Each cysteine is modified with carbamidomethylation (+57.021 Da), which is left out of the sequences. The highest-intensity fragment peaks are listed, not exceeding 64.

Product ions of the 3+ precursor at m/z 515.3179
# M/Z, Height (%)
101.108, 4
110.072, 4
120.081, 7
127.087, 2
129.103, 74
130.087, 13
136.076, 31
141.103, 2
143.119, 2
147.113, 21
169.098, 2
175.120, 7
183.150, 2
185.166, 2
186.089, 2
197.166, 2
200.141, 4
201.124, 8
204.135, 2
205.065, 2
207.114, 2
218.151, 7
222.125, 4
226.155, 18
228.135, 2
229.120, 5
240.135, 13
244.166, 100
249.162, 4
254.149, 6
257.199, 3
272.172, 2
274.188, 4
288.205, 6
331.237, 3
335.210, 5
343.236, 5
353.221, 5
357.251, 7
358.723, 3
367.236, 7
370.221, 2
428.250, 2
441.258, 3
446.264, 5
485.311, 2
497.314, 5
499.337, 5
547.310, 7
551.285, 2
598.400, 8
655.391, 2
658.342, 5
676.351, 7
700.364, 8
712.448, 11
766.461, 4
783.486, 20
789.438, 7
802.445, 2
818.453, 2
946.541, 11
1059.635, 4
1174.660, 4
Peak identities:
b2 2+	129.103
imm Y	136.076
y1	147.113
y7	783.486
y1-NH3	130.087
b8	946.541
y6	712.448
LD-CO internal	201.124
b5	598.400
LD internal	229.120
y3	343.236
y4	499.337
a1	101.108
y7-NH3	766.461
y9	1059.635
y10	1174.660
b2	257.199
ANVR internal	441.258
NVR internal	370.221
AN internal	186.089
b4	485.311
Assignment: KKLDLYANVRPVK
Probability: 0.98
Runners-up: none
Mods: none
Monoisotopic mass: 1542.9246 Da
Precursor mass error: +4.7 ppm
Explained intensity: 46%
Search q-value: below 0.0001
Organism: Neurospora crassa
Precursor neutral mass: 1542.932 Da
Stretches of unproven order: P11-V12

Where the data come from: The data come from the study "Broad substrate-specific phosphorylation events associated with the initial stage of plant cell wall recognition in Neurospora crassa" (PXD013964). Sample organism: Neurospora crassa. Sample conditions: strain: FGSC 2489; genotype: wild type; medium: Vogel's salts, pre-grown on 2% sucrose; treatment: cellobiose; dose: 0.5%; time: 2 minute. Proteolytic enzyme: trypsin. Note that the instrument was Q Exactive.